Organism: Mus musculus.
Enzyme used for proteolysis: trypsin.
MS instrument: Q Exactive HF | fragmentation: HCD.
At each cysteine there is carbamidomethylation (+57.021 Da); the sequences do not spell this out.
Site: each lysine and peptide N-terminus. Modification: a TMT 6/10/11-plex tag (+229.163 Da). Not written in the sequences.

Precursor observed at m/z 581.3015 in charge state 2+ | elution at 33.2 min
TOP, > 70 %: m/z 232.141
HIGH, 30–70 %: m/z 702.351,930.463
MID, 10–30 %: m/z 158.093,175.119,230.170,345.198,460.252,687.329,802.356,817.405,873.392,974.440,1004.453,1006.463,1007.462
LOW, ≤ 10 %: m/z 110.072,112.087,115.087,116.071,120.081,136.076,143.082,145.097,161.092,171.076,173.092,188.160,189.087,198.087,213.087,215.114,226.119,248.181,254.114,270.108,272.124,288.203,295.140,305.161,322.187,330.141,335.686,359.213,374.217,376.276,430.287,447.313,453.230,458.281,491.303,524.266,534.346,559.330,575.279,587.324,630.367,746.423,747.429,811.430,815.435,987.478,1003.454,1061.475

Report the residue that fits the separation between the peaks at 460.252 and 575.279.
Observed difference: 115.027. Matching residue: aspartate (D). Residue mass: 115.027.

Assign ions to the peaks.
175.119 → y1
232.141 → y2
460.252 → y4
575.279 → y5
817.405 → y7
345.198 → b1
458.281 → b2
587.324 → b3
702.351 → b4
815.435 → b5
930.463 → b6
987.478 → b7
158.093 → y1-NH3
215.114 → y2-NH3
330.141 → y3-NH3
430.287 → a2
559.330 → a3
112.087 → imm R-NH3
230.170 → whole tag

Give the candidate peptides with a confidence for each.
DIEDLDGR
Probability: 99%
Close rivals: nothing close

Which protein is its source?
Cytidine monophosphate-N-acetylneuraminic acid hydroxylase (Cmah, Q61419), residues 64 to 71.

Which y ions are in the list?
y1, y2, y4, y5 and y7.